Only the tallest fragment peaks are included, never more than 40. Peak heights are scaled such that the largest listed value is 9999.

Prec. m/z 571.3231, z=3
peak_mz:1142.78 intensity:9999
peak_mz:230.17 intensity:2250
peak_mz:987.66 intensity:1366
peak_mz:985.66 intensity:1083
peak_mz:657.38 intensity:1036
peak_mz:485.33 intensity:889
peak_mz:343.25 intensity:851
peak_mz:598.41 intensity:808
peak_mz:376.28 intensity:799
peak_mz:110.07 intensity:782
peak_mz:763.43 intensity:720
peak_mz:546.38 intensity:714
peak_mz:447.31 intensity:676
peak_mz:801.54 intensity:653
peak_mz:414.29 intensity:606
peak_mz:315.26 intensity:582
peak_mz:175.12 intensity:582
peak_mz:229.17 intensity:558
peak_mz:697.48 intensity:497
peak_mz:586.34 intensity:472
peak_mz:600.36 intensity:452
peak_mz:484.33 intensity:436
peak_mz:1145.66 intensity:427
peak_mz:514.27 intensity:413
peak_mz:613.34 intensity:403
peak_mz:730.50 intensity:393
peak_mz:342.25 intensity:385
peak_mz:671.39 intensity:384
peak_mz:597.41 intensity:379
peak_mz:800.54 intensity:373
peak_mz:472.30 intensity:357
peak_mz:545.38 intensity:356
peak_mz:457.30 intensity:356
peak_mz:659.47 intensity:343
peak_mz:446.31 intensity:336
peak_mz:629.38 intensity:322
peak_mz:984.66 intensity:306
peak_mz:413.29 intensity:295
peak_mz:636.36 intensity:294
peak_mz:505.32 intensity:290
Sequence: [+229.1629]-LEGGALTDIVTHTR
ID confidence: high
Mods: a TMT 6/10/11-plex tag on the N-terminus; Formula: C71[13C]4H127N20[15N]O24; Monoisotopic mass: 1710.9467 Da; Precursor error: +0.4 ppm; Matched intensity: 24%; Bonds covered: 7 of 13; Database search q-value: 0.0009; Stretches of unproven order: L6-I9, T11-T13
Peak identities: 175.12 -> y_1 | 514.27 -> y_4 | 613.34 -> y_5 | 343.25 -> b_1 | 472.30 -> b_2 | 586.34 -> b_4 | 657.38 -> b_5 | 315.26 -> a_1 | 629.38 -> a_5 | 110.07 -> immonium H | 230.17 -> whole tag

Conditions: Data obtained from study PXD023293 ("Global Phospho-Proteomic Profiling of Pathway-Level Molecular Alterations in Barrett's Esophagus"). Sample from Homo sapiens. Experimental condition: material: esophageal biopsy; multiplexed: Barrett's esophagus, paired adjacent normal and non-Barrett's control biopsies. Enzymatic digestion was performed using trypsin. The measurements were made on Q Exactive HF-X. Multiply charged fragments may be listed at their singly charged m/z, since the data were charge-deconvoluted.